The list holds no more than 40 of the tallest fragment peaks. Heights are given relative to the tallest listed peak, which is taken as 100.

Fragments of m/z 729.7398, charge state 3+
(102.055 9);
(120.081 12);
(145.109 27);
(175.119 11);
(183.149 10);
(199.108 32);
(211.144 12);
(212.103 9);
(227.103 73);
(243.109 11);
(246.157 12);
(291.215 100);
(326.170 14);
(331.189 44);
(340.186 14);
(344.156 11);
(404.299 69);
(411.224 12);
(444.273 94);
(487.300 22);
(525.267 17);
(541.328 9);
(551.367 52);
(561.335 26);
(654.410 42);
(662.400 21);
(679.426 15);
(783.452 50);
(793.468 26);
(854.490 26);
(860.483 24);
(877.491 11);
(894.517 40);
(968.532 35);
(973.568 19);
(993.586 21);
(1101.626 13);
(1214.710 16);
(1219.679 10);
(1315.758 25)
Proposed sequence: [iTRAQ4plex]-WLPLEANPEVTNQFLK[iTRAQ4plex]
ID confidence: 99%
Alternatives: -
PTMs: an iTRAQ 4-plex tag on the N-terminus and an iTRAQ 4-plex tag on K16; Mass error: -0.2 ppm; Bond coverage: 14 of 15; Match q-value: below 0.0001; Residues the ladder does not order: P8-E9
Matched peaks: {"y1": 291.215, "y2": 404.299, "y3": 551.367, "y4": 679.426, "y5": 793.468, "y6": 894.517, "y7": 993.586, "y9": 1219.679, "b1": 331.189, "b2": 444.273, "b3": 541.328, "b4": 654.410, "b5": 783.452, "b6": 854.490, "b7": 968.532, "y4-17": 662.400, "y6-17": 877.491, "internal-LP-28": 183.149, "internal-PE-28": 199.108, "internal-LP": 211.144, "internal-NP": 212.103, "internal-PE": 227.103, "internal-NQ": 243.109, "internal-PEV": 326.170, "internal-PLE": 340.186, "internal-TNQ": 344.156, "internal-PLEA": 411.224, "internal-PLEAN": 525.267, "imm. E": 102.055, "imm. F": 120.081, "tag ion": 145.109}

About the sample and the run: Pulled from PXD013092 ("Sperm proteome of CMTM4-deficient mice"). The sample originates from Mus musculus. Protease for the digest: trypsin. Run on Q Exactive.